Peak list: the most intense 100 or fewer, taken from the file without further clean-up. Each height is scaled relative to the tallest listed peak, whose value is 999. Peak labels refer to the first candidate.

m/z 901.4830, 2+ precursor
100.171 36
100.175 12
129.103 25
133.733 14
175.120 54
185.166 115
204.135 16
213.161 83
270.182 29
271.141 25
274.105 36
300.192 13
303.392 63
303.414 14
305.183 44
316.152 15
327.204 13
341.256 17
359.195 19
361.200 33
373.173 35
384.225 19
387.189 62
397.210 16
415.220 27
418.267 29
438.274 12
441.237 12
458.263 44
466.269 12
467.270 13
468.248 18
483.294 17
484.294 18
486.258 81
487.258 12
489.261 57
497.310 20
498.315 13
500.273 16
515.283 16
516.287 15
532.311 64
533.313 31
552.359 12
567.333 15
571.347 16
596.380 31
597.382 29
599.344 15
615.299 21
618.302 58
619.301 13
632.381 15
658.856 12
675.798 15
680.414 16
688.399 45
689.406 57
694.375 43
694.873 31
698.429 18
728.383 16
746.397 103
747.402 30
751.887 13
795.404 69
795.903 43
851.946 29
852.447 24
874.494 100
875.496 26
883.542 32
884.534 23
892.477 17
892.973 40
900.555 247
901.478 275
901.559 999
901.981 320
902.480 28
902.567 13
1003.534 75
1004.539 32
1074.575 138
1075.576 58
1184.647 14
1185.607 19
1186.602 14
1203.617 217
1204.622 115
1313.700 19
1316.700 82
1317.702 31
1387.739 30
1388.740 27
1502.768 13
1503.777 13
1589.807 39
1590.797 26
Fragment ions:
m/z 175.120: y1
m/z 361.200: y2
m/z 489.261: y3
m/z 618.302: y4
m/z 746.397: y5
m/z 874.494: y6
m/z 1003.534: y7
m/z 1074.575: y8
m/z 1203.617: y9
m/z 1316.700: y10
m/z 658.856: y10++
m/z 1387.739: y11
m/z 694.375: y11++
m/z 1502.768: y12
m/z 751.887: y12++
m/z 1589.807: y13
m/z 795.404: y13++
m/z 851.946: y14++
m/z 213.161: b2
m/z 300.192: b3
m/z 415.220: b4
m/z 486.258: b5
m/z 599.344: b6
m/z 728.383: b7
m/z 1184.647: b11
m/z 1313.700: b12
m/z 1185.607: y9-H2O
m/z 397.210: b4-H2O
m/z 468.248: b5-H2O
m/z 185.166: a2
m/z 458.263: a5
m/z 571.347: a6
m/z 892.477: p-H2O++
m/z 892.973: p-NH3++
m/z 901.478: p++
m/z 274.105: internal SDA
m/z 316.152: internal LSD
m/z 387.189: internal LSDA
m/z 515.283: internal EKKE
m/z 487.258: b5 isotope
m/z 619.301: y4 isotope
m/z 694.873: y11++ isotope
m/z 747.402: y5 isotope
m/z 795.903: y13++ isotope
m/z 852.447: y14++ isotope
m/z 875.496: y6 isotope
m/z 901.981: p++ isotope
m/z 902.480: p++ 2nd isotope
m/z 1004.539: y7 isotope
m/z 1075.576: y8 isotope
m/z 1186.602: y9-H2O isotope
m/z 1204.622: y9 isotope
m/z 1317.702: y10 isotope
m/z 1388.740: y11 isotope
m/z 1503.777: y12 isotope
Sequence: VLSDAIEAEKKEQWR, 0.99
Chemical formula: C79H128N22O26
From protein: ATP synthase subunit b, mitochondrial (ATPsynB, Q94516)
Location: 135-149
Stretches of unproven order: none

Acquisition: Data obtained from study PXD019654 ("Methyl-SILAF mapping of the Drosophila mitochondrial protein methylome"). The material is from Drosophila melanogaster. The peptides come from proteins digested with trypsin. Peptide fragmentation: HCD.